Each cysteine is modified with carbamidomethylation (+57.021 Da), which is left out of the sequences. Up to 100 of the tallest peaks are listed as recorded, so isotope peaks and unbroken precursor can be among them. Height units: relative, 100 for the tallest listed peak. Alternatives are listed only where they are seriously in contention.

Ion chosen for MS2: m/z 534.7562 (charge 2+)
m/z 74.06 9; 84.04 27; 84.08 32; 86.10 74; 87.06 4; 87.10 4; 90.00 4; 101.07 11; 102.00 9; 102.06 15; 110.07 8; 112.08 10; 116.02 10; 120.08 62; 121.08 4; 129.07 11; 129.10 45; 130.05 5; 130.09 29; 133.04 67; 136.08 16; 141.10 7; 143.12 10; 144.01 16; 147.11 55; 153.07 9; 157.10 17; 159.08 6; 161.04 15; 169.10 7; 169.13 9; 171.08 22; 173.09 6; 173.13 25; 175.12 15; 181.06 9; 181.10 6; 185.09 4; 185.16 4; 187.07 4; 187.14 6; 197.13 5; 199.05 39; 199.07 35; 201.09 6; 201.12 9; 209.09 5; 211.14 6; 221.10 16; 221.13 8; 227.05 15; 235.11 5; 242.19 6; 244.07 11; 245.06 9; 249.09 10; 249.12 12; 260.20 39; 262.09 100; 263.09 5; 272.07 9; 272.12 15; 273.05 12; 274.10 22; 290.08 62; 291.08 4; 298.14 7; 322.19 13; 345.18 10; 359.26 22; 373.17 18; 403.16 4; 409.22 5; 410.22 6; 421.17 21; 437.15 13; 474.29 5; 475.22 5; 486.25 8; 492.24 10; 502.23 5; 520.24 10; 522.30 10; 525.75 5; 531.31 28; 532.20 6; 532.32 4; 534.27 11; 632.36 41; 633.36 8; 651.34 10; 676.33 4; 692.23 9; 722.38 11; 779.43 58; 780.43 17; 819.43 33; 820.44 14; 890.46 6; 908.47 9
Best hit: CEFTGDVLK (confidence 99%)
Modified residues: only the fixed ones | Mass error: +2.0 ppm | Intensity explained: 60% | Bond coverage: 8 of 8 | Protein match: Vacuolar proton pump subunit B (PHATRDRAFT_24978, B7FQQ8) | Location: 98-106 | Organism: Phaeodactylum tricornutum
Annotated peaks: 262.09 = a2; 86.10 = immonium L/I; 133.04 = a1; 120.08 = immonium F; 290.08 = b2; 779.43 = y7; 147.11 = y1; 129.10 = y1-H2O; 632.36 = y6; 260.20 = y2; 84.08 = immonium K-NH3; 130.09 = y1-NH3; 531.31 = y5; 84.04 = immonium E-H2O; 274.10 = int. TGD; 359.26 = y3; 421.17 = int. FTGD; 373.17 = int. TGDV; 780.43 = y7 13C; 272.12 = int. GDV; 102.06 = immonium E; 437.15 = b3; 249.12 = int. FT; 692.23 = b6-H2O; 272.07 = b2-H2O; 908.47 = y8; 74.06 = immonium T; 633.36 = y6 13C; 221.13 = int. FT-CO; 242.19 = y2-H2O; 890.46 = y8-H2O; 159.08 = int. TG; 263.09 = a2 13C; 525.75 = precursor-H2O++; 474.29 = y4; 87.10 = immonium L/I 13C; 121.08 = immonium F 13C; 291.08 = b2 13C; 532.32 = y5 13C

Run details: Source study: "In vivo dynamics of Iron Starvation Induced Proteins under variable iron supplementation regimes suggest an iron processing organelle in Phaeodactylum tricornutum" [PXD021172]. Species of origin: Phaeodactylum tricornutum. Experimental condition: material: cells. Enzymatic digestion was performed using trypsin. Instrument = Q Exactive Plus.